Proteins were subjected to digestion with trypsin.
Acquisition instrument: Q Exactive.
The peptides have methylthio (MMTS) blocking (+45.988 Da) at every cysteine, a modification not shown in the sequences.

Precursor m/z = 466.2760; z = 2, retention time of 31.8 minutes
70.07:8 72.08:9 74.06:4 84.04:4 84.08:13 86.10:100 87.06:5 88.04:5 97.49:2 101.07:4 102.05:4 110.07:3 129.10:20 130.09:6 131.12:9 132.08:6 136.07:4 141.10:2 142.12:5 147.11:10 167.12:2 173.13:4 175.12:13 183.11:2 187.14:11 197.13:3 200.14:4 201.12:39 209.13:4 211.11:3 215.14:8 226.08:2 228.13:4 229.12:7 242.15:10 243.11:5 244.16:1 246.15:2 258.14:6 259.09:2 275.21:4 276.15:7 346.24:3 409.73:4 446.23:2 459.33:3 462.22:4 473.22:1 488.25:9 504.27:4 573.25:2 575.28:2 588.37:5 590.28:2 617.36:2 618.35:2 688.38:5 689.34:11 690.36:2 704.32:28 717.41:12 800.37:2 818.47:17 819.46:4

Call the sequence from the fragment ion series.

Given a precursor m/z of 466.2760 and a charge of 2+, the neutral mass equals 930.537 Da.

y series | from C-terminus | start H2O + H+ (19.018):
y1 147.11: +128.09 = K
y2 275.21: +128.10 = K
y3 346.24: +71.03 = A
y4 459.33: +113.09 = L/I
y5 588.37: +129.04 = E
y6 717.41: +129.04 = E
y7 818.47: +101.06 = T
Beyond the last y ion, up to the whole peptide (MH+): 113.07 = L/I

b ions: N-terminus first, starting mass one proton (1.007):
b2 215.14: +214.13 = a gap that fits L/I + T (order open)
b4 473.22: +258.08 = maybe E + E

Match: ITEELAKK, calculated mass 930.539 Da. The mass differences alone cannot distinguish L from I.

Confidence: confident, 99%
Labelled peaks: 86.10 is L/I immonium, 129.10 is y1-18, 818.47 is y7, 84.08 is K-17 immonium, 717.41 is y6, 187.14 is a2, 147.11 is y1, 215.14 is b2, 130.09 is y1-17, 588.37 is y5, 275.21 is y2, 74.06 is T immonium, 102.05 is E immonium, 409.73 is y7(2+), 84.04 is E-18 immonium, 346.24 is y3, 197.13 is b2-18, 459.33 is y4, 473.22 is b4